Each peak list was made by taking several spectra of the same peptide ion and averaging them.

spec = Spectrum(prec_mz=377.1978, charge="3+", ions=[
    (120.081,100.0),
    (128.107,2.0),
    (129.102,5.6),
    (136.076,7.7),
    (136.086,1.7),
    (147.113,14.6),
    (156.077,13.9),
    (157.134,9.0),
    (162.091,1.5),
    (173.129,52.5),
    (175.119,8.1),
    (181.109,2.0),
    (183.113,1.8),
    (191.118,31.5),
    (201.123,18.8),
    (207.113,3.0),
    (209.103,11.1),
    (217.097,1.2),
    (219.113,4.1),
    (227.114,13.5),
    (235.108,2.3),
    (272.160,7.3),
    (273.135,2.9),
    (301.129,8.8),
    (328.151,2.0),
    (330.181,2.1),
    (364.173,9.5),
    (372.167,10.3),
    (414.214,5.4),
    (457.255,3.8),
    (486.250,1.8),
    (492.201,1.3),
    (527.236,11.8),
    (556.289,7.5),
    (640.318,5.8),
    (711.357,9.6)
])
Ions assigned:
- 120.081: F immonium
- 173.129: int SL-CO
- 191.118: a2+
- 201.123: int SL
- 156.077: y1+
- 227.114: y2+
- 527.236: y4+
- 209.103: y2-H2O+
- 372.167: int YHA
- 711.357: y6+
- 364.173: y3+
- 301.129: int YH
- 136.076: Y immonium
- 272.160: int SLA
- 640.318: y5+
- 414.214: int IYH
- 219.113: b2+
- 207.113: int FS-CO
- 273.135: int YH-CO
- 235.108: int FS
- 183.113: int SL-H2O
- 217.097: int FS-H2O
Peptide matches:
1) AFSLAIYHAH (prob. 99%)
Formula: C54H76N14O13
Calculated mass: 1128.5716 Da
Cleavages seen: 7 of 9

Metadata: Species of origin: Escherichia coli. Which fragmentation method? HCD.